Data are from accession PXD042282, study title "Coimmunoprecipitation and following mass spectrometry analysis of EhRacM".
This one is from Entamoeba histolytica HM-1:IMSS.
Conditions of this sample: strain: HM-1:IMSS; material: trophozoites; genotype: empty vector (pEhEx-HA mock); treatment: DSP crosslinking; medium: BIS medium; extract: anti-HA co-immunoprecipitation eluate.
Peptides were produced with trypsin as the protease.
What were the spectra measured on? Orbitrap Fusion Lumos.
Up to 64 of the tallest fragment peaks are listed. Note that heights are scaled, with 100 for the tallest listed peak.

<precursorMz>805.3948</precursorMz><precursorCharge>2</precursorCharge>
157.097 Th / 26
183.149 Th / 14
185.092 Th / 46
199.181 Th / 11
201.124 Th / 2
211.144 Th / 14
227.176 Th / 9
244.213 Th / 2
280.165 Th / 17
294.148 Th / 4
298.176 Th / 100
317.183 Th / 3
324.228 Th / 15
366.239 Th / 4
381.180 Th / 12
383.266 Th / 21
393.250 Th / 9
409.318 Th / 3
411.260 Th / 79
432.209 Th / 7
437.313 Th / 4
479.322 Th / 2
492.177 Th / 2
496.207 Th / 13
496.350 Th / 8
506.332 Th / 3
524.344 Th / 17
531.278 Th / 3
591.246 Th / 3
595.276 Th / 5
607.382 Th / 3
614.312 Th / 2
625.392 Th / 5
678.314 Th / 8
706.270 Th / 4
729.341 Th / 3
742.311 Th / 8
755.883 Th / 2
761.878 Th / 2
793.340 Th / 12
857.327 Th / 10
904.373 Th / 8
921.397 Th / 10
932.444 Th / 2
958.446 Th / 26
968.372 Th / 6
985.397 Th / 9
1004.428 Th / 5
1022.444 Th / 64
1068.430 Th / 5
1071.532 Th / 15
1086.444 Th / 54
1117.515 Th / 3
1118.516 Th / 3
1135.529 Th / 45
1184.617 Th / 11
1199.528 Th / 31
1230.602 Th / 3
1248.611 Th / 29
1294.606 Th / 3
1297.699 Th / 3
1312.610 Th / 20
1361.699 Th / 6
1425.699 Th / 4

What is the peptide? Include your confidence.
SPILITQDM[Oxidation]VDSM[Oxidation]K
Match confidence: 0.99

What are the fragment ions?
y2 = 294.148, y3 = 381.180, y4 = 496.207, y5 = 595.276, y6 = 742.311, y8 = 985.397, y9 = 1086.444, y10 = 1199.528, y11 = 1312.610, y12 = 1425.699, y13^2 = 761.878, b2 = 185.092, b3 = 298.176, b4 = 411.260, b5 = 524.344, b6 = 625.392, y3-64 = 317.183, y4-64 = 432.209, y5-64 = 531.278, y6-64 = 678.314, y7-64 = 793.340, y8-64 = 921.397, y8-17 = 968.372, y9-64 = 1022.444, y9-18 = 1068.430, y10-64 = 1135.529, y11-64 = 1248.611, y11-18 = 1294.606, y12-64 = 1361.699, b3-18 = 280.165, b4-18 = 393.250, b5-18 = 506.332, b6-18 = 607.382, a2 = 157.097, a4 = 383.266, a5 = 496.350, int PI-28 = 183.149, int IL-28 = 199.181, int PI = 211.144, int IL = 227.176, int PIL = 324.228, int PILI = 437.313, int TQDM[Oxidation] = 492.177

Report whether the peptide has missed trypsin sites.
No, none.

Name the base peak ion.
Peak at m/z 298.176, assigned b3: the first 3 residues (SPI), charge 1+.